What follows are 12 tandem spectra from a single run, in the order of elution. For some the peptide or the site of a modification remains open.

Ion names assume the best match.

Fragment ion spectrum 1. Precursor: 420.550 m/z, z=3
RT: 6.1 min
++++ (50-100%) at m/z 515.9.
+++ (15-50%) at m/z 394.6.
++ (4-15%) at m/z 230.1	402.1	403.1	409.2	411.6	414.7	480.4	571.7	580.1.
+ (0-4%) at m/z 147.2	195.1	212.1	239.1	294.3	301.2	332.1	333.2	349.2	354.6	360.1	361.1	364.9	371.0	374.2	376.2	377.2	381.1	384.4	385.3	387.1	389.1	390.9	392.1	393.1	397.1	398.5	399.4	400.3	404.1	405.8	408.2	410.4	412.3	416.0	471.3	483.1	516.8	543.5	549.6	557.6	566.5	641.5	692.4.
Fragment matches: 230.1: b2, 301.2: b3, 402.1: a4, 414.7: precursor-18^3+, 480.4: y9^2+, 515.9: y10^2+, 580.1: y11^2+
ID: TQAESSAGRPQK
Certainty: fair, 75%
Runners-up: something else (speculative, 25%)

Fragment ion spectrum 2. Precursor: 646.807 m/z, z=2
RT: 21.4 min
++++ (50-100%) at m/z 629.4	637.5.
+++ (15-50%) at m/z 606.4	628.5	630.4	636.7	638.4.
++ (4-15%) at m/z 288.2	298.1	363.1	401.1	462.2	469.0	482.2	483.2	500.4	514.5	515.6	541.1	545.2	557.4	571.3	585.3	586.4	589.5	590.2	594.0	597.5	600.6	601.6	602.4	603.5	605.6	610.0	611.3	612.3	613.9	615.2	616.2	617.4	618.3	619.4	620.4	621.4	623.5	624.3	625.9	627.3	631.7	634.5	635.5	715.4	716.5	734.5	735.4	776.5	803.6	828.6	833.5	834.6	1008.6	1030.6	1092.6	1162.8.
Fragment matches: none
ID: none found

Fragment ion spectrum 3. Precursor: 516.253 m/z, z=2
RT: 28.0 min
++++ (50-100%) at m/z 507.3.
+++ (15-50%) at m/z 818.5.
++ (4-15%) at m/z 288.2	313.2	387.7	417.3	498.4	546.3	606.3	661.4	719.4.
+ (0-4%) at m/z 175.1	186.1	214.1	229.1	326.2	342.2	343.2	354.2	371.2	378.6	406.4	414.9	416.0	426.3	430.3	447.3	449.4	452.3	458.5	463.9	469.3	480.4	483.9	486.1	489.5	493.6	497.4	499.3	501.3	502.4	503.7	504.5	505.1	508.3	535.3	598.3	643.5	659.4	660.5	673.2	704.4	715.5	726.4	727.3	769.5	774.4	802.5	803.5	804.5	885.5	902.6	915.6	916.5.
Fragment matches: 288.2: y2, 354.2: b3-17, 387.7: y6^2+, 417.3: y3, 469.3: b4-17, 507.3: precursor-18^2+, 546.3: y4, 598.3: b5-17, 661.4: y5, 727.3: b6-17, 774.4: y6
ID: QEIDEELR
Certainty: firm, 98%
Runners-up: none

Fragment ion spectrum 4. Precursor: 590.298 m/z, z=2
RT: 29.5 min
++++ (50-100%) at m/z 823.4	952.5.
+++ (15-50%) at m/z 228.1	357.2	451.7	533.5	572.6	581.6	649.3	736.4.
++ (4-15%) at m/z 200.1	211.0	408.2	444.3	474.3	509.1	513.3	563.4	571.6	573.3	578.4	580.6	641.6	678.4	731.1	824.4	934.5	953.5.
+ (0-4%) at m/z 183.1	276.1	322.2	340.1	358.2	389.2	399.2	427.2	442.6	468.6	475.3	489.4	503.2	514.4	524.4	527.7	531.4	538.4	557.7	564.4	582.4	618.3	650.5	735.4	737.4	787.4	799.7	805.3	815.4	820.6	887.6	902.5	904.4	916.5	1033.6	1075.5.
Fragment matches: 200.1: a2, 228.1: b2, 340.1: b3-17, 357.2: b3, 538.4: y4, 581.6: precursor-18^2+, 805.3: b7, 823.4: y7, 824.4: y7 isotope, 916.5: b8-18, 952.5: y8, 953.5: y8 isotope, 1033.6: b9
ID: VQELDGYEVK
Certainty: good, 85%
Runners-up: something else (speculative, 15%)

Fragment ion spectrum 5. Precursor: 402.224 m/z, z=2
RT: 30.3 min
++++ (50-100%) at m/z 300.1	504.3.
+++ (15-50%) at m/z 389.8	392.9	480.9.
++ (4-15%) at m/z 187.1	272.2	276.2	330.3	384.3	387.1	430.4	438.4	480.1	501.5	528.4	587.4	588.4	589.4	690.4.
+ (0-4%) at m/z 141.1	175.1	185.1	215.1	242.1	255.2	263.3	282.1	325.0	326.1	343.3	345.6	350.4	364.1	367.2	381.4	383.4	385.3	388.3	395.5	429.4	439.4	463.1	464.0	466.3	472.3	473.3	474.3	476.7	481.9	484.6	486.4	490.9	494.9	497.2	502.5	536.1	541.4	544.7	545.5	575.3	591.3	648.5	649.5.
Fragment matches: none
ID: no reliable match

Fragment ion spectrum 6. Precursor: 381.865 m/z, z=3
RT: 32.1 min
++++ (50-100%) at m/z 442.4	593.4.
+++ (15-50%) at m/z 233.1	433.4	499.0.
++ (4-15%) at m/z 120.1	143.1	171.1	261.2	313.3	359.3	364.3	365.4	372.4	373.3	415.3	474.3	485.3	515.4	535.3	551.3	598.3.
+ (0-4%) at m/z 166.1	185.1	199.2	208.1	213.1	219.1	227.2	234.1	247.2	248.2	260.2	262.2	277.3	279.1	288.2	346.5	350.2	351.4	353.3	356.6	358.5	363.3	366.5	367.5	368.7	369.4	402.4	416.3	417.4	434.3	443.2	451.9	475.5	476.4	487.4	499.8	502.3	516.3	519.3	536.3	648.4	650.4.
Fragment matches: 233.1: a2, 261.2: b2, 313.3: y5^2+, 364.3: b6^2+, 433.4: y7-18^2+, 442.4: y7^2+, 485.3: b8^2+, 499.0: y8^2+
ID: FLEEAHIER
Certainty: fair, 65%
Runners-up: something else (speculative, 35%)

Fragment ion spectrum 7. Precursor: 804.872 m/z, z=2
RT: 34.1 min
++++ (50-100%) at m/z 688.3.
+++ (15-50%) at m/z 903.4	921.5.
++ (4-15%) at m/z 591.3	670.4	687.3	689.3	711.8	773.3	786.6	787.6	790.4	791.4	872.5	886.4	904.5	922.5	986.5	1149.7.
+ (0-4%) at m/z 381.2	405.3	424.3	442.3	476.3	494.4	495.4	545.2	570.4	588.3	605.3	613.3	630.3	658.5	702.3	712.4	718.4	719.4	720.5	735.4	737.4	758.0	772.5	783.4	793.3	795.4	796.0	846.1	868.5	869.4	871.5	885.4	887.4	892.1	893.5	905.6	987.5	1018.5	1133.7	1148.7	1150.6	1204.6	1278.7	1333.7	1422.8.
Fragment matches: none
ID: not identified

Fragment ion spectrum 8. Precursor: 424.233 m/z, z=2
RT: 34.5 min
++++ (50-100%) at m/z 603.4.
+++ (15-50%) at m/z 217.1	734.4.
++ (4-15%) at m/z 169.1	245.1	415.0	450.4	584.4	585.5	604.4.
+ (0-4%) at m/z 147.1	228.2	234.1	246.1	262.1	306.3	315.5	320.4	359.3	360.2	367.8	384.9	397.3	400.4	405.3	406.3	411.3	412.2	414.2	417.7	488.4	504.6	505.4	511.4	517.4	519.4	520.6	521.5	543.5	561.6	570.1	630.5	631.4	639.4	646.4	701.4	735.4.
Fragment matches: 217.1: a2, 245.1: b2, 488.4: y4, 584.4: b5-18, 603.4: y5, 604.4: y5 isotope, 701.4: b6, 734.4: y6, 735.4: y6 isotope
ID: IMDELVK
Certainty: good, 95%
Runners-up: none

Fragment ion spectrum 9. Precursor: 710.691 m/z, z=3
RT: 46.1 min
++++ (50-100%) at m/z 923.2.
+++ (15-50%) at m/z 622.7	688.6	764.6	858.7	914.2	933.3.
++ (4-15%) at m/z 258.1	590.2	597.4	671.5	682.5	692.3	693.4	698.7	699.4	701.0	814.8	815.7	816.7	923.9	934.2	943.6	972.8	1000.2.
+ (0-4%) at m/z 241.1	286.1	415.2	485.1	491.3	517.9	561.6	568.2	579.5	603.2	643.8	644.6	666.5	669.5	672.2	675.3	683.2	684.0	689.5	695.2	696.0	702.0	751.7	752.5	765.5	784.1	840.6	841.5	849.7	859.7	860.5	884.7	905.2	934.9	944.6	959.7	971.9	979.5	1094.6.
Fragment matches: none
ID: none found

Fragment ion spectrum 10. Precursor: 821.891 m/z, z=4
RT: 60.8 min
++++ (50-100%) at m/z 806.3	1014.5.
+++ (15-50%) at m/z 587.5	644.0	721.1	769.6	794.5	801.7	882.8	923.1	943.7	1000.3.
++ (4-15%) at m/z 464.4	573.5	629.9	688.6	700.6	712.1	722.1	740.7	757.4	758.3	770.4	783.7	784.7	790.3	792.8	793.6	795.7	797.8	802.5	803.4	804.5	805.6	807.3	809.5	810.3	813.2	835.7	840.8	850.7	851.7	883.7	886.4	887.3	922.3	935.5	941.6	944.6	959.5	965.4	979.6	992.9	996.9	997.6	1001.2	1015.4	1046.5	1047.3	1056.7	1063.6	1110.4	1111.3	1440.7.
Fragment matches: none
ID: not identified

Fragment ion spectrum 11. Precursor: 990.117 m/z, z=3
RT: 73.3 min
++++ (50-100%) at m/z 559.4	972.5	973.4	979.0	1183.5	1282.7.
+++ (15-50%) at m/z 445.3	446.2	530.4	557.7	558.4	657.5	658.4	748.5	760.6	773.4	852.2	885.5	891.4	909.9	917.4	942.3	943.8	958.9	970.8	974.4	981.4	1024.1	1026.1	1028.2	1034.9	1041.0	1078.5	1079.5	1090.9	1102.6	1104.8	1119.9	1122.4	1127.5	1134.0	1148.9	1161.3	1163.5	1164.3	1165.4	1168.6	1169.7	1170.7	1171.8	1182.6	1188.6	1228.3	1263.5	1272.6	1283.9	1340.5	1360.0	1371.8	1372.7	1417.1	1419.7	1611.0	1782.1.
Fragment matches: none
ID: unidentified

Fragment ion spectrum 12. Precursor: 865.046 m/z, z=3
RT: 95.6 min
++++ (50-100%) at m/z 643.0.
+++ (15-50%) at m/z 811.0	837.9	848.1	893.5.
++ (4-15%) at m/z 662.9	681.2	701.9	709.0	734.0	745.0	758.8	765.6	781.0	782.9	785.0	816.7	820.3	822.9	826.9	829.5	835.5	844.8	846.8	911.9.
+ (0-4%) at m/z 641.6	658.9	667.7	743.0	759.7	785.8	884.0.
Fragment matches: none
ID: no confident match

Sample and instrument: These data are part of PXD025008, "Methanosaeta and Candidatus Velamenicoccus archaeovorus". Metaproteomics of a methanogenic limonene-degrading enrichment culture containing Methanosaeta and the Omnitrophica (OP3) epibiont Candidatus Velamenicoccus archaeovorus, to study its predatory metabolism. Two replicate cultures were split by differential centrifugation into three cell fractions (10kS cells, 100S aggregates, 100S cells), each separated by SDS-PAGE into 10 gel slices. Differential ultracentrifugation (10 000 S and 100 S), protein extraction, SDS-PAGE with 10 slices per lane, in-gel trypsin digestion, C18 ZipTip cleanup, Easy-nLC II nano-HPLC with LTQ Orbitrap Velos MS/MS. Recorded for this sample: run type: fraction series; organism: Methanosaeta and Candidatus Velamenicoccus archaeovorus (enrichment culture); material: cells; medium: methanogenic medium with limonene as carbon source; fraction: gel slice 10. Protease for the digest: trypsin. Measured on LTQ Orbitrap Velos (CID). Fragment tolerance: 0.5 m/z.